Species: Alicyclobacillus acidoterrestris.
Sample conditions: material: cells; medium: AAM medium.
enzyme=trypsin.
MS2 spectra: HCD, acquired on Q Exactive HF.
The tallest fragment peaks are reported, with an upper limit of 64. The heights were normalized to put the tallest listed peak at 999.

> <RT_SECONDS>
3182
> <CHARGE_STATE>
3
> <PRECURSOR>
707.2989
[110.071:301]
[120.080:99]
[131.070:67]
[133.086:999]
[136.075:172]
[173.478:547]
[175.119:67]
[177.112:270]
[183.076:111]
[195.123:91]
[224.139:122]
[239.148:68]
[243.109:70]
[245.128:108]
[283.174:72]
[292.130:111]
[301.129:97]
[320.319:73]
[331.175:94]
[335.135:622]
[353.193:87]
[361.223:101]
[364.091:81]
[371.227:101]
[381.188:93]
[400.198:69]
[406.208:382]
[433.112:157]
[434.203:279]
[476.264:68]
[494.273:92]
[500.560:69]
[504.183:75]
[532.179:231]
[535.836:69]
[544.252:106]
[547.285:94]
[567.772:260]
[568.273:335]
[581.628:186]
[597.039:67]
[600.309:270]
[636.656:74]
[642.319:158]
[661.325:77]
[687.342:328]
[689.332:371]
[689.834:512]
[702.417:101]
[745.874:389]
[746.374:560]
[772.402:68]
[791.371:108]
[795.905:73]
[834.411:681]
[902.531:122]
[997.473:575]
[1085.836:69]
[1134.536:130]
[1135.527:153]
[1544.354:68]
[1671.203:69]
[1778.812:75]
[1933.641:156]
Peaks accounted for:
y1 175.119
y5 600.309
y6 687.342
y7 834.411
y8 997.473
y9 1134.536
y9++ 567.772
y12++ 689.332
y13++ 745.874
b2 183.076
b3 364.091
b4-H3PO4 433.112
b5-H3PO4 532.179
int(GSVH) 381.188
int(VHY) 400.198
imm(H) 110.071
imm(F) 120.080
imm(Y) 136.075
y9++ iso1 568.273
y12++ iso1 689.834
y13++ iso1 746.374
Shortlist: {"(pyro)-QAT(ph)S(ph)VLGSVHYFSPEQAR": "99%"}
Molecular formula: C87H132N24O34P2 | Theoretical neutral mass: 2118.8813 Da | Share of listed intensity explained: 47% | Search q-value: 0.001 | Protein match: Serine/threonine-protein kinase PrkC (pknB, T0DQ25) | Protein positions: 167-184 | Precursor neutral mass: 2118.875 Da | Residues the ladder does not order: Q1-A2, S4-V5, G7-V9, P14-A17